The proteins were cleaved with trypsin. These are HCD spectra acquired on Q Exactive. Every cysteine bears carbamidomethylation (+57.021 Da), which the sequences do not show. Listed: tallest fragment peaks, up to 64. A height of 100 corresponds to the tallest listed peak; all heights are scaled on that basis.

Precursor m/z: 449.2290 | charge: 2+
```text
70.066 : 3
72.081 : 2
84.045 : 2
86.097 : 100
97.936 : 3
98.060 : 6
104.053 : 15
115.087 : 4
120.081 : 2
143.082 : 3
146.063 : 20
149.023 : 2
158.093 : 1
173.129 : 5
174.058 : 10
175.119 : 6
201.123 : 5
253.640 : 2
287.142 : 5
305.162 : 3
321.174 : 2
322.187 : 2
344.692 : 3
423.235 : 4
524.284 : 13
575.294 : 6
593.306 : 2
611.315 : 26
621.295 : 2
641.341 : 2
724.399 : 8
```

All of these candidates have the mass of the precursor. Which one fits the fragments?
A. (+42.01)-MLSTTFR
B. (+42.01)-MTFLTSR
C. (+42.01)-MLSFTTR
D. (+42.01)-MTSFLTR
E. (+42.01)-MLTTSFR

The answer is (+42.01)-MLSTTFR, option A. How many b and y ions match? 8 for A, 3 for B, 6 for C, 3 for D and 6 for E.

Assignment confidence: 99%
Peak assignments: y1+ = 175.119; y2+ = 322.187; y3+ = 423.235; y4+ = 524.284; y5+ = 611.315; y6+ = 724.399; b1+ = 174.058; b2+ = 287.142; y1-NH3+ = 158.093; y2-NH3+ = 305.162; y4-H2O++ = 253.640; y5-H2O+ = 593.306; a1+ = 146.063; int LS-CO = 173.129; int LS = 201.123; L/I immonium = 86.097; M immonium = 104.053; F immonium = 120.081